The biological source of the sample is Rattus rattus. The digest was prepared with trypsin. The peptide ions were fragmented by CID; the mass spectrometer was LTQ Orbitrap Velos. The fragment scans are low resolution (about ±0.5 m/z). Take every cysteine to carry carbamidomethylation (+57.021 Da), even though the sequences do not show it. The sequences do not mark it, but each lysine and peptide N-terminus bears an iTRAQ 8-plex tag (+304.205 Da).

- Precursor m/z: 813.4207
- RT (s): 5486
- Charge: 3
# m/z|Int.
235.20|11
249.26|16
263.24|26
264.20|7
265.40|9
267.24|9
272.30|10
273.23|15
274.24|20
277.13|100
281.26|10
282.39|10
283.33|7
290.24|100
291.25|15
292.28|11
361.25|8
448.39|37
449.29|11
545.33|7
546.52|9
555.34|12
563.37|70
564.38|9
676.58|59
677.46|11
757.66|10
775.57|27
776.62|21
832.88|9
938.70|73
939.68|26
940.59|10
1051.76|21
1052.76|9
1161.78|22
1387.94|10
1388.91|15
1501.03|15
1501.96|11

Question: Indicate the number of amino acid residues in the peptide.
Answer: Number of residues: 18.

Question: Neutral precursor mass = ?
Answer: M = (m/z − 1.00728) × 3 = 2437.240 Da.

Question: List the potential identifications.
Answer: SYFENTDILIYVIDSADR
Certainty: 0.99

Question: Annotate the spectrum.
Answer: 272.30 [y2-H2O], 273.23 [y2-NH3], 290.24 [y2], 361.25 [y3], 448.39 [y4], 449.29 [y4 13C], 545.33 [y5-H2O], 546.52 [y5-NH3], 555.34 [b2], 563.37 [y5], 564.38 [y5 13C], 676.58 [y6], 677.46 [y6 13C], 757.66 [y7-H2O], 775.57 [y7], 832.88 [b11^2+], 938.70 [y8 or b13^2+], 1051.76 [y9], 1052.76 [y9 13C], 1161.78 [b7], 1387.94 [b9], 1501.03 [b10], 1501.96 [b10 13C]

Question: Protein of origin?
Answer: ADP-ribosylation factor-like protein 3 (Arl3, P37996, Rattus norvegicus), residues 80 to 97.